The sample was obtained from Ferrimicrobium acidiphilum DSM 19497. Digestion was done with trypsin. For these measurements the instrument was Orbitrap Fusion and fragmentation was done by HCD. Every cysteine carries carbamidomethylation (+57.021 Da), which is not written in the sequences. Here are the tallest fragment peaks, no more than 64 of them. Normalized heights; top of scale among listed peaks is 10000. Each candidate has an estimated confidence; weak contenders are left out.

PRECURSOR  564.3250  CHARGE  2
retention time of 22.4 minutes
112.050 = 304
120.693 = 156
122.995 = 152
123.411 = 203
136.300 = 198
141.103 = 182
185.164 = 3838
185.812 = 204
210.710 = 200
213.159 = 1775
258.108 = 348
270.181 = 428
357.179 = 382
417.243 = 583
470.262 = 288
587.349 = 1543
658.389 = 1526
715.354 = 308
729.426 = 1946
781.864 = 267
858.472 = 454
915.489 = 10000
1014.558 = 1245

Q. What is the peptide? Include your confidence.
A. IVGEAAGIAQAK
Match probability: 99%

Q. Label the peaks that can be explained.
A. 915.489 -> y10; 185.164 -> a2; 729.426 -> y8; 213.159 -> b2; 587.349 -> y6; 658.389 -> y7; 1014.558 -> y11; 417.243 -> y4; 858.472 -> y9; 270.181 -> b3; 357.179 -> VGEA internal; 258.108 -> GEA internal; 470.262 -> b5

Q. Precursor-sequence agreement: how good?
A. Expected m/z 564.3246; deviation +0.7 ppm.

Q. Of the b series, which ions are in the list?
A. b2, b3 and b5.